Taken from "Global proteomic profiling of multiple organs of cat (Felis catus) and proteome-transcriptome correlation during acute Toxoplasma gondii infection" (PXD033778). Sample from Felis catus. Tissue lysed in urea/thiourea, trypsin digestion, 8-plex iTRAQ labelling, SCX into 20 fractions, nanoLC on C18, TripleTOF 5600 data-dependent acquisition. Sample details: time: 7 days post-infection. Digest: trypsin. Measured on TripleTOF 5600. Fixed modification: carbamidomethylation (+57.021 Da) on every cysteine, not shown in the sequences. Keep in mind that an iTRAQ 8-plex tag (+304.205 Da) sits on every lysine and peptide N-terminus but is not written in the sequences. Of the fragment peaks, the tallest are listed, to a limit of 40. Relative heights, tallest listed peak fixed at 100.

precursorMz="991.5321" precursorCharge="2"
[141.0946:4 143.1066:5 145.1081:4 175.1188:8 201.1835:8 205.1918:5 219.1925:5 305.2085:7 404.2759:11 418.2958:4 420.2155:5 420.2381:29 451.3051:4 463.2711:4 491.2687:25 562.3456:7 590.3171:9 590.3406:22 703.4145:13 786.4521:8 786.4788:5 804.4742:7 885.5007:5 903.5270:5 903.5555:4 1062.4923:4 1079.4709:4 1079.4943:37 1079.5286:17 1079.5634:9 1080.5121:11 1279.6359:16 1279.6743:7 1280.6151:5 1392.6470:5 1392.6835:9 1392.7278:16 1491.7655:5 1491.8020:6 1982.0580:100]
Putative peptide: DAVITVPAFFNQAER
Conf.: 99%
Mods: only the fixed ones
Chemical formula: C83[13C]7H140N23[15N]O26
Monoisotopic mass: 1981.0576 Da
Error: -4.0 ppm
Matched intensity: 57%
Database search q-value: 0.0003
Protein: Hypoxia up-regulated protein 1 (HYOU1, A0ABI7ZPE1)
Residues: 171-185
Protein's organism: Felis catus
Observed mass: 1981.050 Da
Ions assigned: y1 (175.1188); b1 (420.2381); b2 (491.2687); a3 (562.3456); b3 (590.3406); b5-H2O (786.4788); b5 (804.4742); b6 (903.5555); y9-NH3 (1062.4923); y9 (1079.5286); y11 (1279.6359); y12 (1392.7278); y13 (1491.8020); precursor (1982.0580)